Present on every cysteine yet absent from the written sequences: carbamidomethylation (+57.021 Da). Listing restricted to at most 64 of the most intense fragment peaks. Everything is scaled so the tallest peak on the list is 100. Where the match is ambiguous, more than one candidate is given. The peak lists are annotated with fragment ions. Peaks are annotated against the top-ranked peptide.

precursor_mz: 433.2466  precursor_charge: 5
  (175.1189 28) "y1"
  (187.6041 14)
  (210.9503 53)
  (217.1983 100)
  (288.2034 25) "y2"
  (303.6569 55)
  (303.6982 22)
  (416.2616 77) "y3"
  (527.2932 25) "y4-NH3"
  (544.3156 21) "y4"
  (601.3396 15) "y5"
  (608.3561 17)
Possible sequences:
  QSHKVSVKIPAGVETGQQIR - probable
Mods: none | Formula: C93H160N30O29 | Precursor mass error: -0.1 ppm | Share of listed intensity explained: 42% | Backbone bonds with an ion: 5 of 19 | Protein's organism: Streptococcus mutans | Measured neutral mass: 2161.197 Da | Stretches of unproven order: Q1-T15

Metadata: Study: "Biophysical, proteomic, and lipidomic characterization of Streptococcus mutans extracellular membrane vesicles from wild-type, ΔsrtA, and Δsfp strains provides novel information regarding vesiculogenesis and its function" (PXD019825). Material from Streptococcus mutans serotype C was analysed. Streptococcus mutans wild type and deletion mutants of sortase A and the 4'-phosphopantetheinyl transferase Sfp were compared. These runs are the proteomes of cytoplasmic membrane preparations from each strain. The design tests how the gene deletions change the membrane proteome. Bligh and Dyer protein extraction, trypsin/Lys-C digestion, nanoLC on C18 with a 260 min gradient, Q Exactive HF Orbitrap, label-free, data-dependent acquisition. Conditions of this sample: material: cytoplasmic membrane; medium: Terleckyj defined medium; genotype: wild type. The proteins were cleaved with trypsin. Data acquired on Q Exactive HF.